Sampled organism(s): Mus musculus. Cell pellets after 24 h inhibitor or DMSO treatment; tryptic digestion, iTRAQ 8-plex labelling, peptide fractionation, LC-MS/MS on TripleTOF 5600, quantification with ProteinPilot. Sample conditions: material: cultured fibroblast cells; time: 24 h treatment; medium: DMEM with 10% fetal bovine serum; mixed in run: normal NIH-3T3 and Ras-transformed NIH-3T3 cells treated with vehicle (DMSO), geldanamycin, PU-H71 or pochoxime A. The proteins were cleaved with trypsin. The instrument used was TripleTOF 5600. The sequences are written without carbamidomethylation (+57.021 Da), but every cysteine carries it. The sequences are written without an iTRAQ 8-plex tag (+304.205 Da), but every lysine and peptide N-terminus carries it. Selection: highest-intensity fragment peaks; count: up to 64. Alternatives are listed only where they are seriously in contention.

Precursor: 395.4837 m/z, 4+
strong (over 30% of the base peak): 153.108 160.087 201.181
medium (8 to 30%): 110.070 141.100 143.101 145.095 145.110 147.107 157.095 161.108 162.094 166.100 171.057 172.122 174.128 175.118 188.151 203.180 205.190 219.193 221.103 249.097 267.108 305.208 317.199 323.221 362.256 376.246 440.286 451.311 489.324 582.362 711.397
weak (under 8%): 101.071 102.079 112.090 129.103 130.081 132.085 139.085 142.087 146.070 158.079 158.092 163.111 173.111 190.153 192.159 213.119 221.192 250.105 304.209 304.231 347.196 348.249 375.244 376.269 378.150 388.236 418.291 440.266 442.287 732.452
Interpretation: ALIEHEMK
Confidence: highly likely, 90%
PTMs: only the fixed ones
Monoisotopic mass: 1577.9061 Da
Share of listed intensity explained: 16%
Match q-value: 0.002
Protein's organism: Mus musculus
Precursor neutral mass: 1577.906 Da
Assigned peaks: imm H = 110.070, tag ion = 305.208, y3-18(2+) = 347.196, a1 = 348.249, b1 = 376.246, y1 = 451.311, b2 = 489.324, y2 = 582.362, y3 = 711.397